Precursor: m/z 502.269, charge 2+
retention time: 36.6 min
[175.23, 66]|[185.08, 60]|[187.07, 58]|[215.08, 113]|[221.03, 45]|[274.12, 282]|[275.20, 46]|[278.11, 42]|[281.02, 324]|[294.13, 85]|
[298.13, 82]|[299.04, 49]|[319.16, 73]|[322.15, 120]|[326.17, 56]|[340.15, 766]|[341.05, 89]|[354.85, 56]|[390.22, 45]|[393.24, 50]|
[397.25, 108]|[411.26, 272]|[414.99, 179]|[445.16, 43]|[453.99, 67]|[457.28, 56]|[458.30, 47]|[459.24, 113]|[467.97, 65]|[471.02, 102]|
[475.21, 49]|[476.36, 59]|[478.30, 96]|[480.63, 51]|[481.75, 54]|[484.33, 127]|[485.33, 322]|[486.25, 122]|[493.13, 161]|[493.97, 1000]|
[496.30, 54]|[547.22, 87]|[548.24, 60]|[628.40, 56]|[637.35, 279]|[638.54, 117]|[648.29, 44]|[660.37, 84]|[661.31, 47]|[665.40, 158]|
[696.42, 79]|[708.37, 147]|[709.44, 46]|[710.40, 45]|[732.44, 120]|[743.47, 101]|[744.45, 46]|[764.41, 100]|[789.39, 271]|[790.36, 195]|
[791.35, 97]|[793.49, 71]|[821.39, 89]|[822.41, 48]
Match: LTEIAEAEK
How sure: probable, 95%
Alternatives: none found
Elemental formula: C43H74N10O17
Theoretical neutral mass: 1002.5233 Da
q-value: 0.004
From protein: Flotillin (HNR31_003644, A0A7V9ZA20)
Position in protein: 240-248
Observed mass: 1002.523 Da
Peak annotations: y4 = 476.36, y5 = 547.22, y5 2+ = 274.12, y6 = 660.37, y7 = 789.39, b2 = 215.08, b4 = 457.28, y4-NH3 = 459.24, b3-H2O = 326.17, a2 = 187.07, p-H2O 2+ = 493.13, y6 iso1 = 661.31

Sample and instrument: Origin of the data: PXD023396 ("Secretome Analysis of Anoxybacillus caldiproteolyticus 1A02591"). The sample was obtained from Thermaerobacillus caldiproteolyticus. Conditions of this sample: strain: 1A02591; material: culture supernatant (secretome); medium: casein medium (0.3% casein, 0.2% yeast extract, artificial seawater, pH 7.5); time: 12 h growth at 55°C; extract: TCA/acetone precipitated proteins, trypsin digest; genome: JAEILW000000000. Digestion was done with trypsin. Fragmentation: CID; instrument: LTQ Orbitrap Elite. The fragment scans are low resolution (about ±0.5 m/z).